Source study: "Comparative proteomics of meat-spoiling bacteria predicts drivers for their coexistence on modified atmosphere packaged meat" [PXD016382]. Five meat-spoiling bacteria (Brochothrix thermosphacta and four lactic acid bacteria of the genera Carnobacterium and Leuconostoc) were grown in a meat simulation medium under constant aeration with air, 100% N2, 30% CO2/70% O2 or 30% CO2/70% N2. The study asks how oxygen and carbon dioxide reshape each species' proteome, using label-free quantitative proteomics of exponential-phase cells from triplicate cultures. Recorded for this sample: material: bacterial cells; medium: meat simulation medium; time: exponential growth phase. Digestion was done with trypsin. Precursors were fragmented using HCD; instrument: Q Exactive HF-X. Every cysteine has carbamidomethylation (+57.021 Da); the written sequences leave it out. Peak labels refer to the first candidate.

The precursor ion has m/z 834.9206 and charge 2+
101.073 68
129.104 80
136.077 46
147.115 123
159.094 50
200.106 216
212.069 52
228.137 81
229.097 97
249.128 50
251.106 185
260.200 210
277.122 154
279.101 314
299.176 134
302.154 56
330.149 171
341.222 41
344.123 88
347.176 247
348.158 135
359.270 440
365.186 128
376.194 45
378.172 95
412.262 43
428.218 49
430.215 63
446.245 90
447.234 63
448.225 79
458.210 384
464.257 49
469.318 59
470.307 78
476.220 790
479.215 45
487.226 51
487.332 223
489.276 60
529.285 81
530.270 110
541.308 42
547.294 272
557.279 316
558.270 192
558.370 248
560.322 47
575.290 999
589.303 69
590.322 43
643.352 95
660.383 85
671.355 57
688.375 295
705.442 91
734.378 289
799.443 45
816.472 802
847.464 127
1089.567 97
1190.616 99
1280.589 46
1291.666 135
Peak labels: {"y1": 147.115, "y2": 260.200, "y5": 489.276, "y6": 590.322, "y8": 734.378, "y9": 847.464, "y11": 1089.567, "y12": 1190.616, "y13": 1291.666, "b2": 279.101, "b3": 378.172, "b4": 479.215, "y1-H2O": 129.104, "a2": 251.106, "imm. Q": 101.073, "imm. Y": 136.077}
Putative IDs: {"DYVTTNQIGSTGDGIK": "high, 99%"}
Calculated monoisotopic mass: 1667.8002 Da
Error: +15.8 ppm
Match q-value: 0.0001
Observed mass: 1667.827 Da